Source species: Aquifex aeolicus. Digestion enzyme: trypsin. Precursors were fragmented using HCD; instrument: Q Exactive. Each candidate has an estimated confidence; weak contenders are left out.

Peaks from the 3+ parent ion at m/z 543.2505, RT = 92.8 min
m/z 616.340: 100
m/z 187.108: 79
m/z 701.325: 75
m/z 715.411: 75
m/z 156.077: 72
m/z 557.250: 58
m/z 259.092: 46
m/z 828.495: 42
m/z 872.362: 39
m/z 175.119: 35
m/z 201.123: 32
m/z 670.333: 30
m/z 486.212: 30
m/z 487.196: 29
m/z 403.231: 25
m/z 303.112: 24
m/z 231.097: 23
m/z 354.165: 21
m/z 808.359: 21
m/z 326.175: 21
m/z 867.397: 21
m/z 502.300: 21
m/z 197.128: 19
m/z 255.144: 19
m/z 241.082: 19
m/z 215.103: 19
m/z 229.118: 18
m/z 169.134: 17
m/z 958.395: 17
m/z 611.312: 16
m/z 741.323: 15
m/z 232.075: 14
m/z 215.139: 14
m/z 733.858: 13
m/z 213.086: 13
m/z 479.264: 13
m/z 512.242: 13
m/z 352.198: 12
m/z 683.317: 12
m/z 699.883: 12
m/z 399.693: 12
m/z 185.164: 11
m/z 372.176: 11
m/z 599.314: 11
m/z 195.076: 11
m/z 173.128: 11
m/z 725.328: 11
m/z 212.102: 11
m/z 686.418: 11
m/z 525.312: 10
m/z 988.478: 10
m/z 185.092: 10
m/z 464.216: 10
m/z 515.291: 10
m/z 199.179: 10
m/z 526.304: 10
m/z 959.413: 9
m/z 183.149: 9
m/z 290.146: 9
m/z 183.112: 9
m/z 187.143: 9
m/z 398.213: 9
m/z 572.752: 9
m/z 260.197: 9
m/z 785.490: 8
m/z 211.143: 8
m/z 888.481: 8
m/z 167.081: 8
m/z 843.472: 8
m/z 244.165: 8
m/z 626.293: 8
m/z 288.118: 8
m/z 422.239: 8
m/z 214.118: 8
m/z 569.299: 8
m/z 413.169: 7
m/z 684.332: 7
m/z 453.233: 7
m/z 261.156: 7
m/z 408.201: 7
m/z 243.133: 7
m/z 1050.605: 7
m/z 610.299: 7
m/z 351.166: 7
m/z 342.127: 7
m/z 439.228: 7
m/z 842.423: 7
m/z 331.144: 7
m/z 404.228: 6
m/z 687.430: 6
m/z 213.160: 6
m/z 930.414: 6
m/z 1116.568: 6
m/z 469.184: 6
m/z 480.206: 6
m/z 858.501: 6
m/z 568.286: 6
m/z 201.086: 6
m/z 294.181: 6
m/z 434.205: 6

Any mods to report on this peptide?
Yes, this peptide carries carbamidomethylation on C8 and carbamidomethylation on C11.

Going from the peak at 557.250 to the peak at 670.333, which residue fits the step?
Measured gap 113.083 versus residue mass 113.084: a match to leucine or isoleucine (L/I).

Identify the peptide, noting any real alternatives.
TIHSFDPC(cam)LAC(cam)AVH
Probability correct: 99%

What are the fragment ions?
156.077 (y1 +H); 255.144 (y2 +V); 486.212 (y4 +C(cam)A); 557.250 (y5 +A); 670.333 (y6 +L); 464.216 (y8++ +PC(cam)); 215.139 (b2 +TI); 352.198 (b3 +H); 439.228 (b4 +S); 701.325 (b6 +FD); 351.166 (b6++); 399.693 (b7++ +P); 197.128 (b2-H2O); 568.286 (b5-H2O); 683.317 (b6-H2O); 187.143 (a2); 303.112 (int AC(cam)A); 331.144 (int C(cam)AV); 487.196 (int HSFD)

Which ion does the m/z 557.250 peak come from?
You are looking at y5 at m/z 557.250, which corresponds to the last 5 residues (ACAVH), charge 1+.